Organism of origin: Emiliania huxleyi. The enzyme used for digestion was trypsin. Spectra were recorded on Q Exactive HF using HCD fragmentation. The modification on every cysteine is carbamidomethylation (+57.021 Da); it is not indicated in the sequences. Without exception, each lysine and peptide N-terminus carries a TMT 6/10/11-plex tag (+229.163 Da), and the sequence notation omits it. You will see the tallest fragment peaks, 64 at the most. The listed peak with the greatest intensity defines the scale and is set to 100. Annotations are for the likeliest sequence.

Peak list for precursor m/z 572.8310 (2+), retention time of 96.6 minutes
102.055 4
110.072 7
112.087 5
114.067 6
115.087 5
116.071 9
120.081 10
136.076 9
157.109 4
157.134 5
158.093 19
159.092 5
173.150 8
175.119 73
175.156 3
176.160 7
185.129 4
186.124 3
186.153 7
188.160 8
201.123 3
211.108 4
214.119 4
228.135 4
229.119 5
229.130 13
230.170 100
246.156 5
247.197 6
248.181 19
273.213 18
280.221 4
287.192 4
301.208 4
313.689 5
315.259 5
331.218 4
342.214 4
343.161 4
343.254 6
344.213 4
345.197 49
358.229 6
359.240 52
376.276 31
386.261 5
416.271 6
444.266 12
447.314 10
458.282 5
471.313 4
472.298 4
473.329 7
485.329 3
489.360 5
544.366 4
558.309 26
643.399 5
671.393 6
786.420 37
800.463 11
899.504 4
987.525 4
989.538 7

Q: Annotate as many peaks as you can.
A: 175.119: y1 +R, 246.156: y2 +A, 359.240: y3 +I, 800.463: y7, 345.197: b1 +D, 444.266: b2 +V, 558.309: b3 +N, 671.393: b4 +L, 786.420: b5 +D, 899.504: b6 +I, 157.109: y1-18, 158.093: y1-17, 229.130: y2-17, 342.214: y3-17, 416.271: a2, 643.399: a4, 157.134: internal-IA-28, 185.129: internal-IA, 186.124: internal-VN-28, 201.123: internal-LD-28, 214.119: internal-VN, 228.135: internal-NL, 229.119: internal-LD, 343.161: internal-NLD, 112.087: R-17 immonium, 230.170: tag ion

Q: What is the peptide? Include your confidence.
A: DVNLDIAR
Est. probability: 99%
Could also be: -

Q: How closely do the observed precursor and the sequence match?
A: +2.1 ppm, based on a calculated m/z of 572.8298.